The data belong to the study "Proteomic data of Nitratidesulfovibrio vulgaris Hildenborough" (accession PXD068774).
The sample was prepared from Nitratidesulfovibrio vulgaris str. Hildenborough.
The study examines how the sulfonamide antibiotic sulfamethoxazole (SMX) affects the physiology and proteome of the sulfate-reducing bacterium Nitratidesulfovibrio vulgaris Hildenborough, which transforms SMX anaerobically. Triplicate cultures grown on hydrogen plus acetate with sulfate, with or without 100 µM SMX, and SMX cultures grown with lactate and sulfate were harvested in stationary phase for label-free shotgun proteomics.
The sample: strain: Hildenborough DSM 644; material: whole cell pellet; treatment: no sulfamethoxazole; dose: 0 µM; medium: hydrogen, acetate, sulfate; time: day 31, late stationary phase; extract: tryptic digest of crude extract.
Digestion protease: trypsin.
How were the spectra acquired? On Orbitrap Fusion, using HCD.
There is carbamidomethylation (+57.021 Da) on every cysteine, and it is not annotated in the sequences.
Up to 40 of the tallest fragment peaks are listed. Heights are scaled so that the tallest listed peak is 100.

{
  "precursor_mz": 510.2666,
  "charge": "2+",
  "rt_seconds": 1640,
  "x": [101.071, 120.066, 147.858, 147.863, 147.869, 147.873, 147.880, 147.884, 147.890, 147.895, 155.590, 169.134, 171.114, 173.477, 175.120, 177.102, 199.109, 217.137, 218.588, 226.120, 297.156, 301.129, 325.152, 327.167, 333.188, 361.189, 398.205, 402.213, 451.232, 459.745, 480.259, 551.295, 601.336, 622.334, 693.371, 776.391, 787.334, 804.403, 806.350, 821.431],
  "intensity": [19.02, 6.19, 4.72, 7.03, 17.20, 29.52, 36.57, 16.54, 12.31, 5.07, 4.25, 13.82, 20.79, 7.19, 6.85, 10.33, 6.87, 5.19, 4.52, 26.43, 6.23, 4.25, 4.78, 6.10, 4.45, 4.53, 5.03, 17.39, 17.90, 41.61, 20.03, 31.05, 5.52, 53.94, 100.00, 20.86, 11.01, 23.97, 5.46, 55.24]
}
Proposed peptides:
1. TPQAAAFASR (99%)
Mods: none; Precursor error: -0.9 ppm; Share of listed intensity explained: 67%; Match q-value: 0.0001
Explained peaks: 175.120 (y1); 333.188 (y3); 480.259 (y4); 551.295 (y5); 622.334 (y6); 693.371 (y7); 821.431 (y8); 459.745 (y9++); 199.109 (b2); 327.167 (b3); 398.205 (b4); 804.403 (y8-NH3); 402.213 (y8-H2O++); 451.232 (b5-H2O); 171.114 (a2); 226.120 (internal PQ); 297.156 (internal PQA); 361.189 (internal AAAF); 101.071 (imm. Q)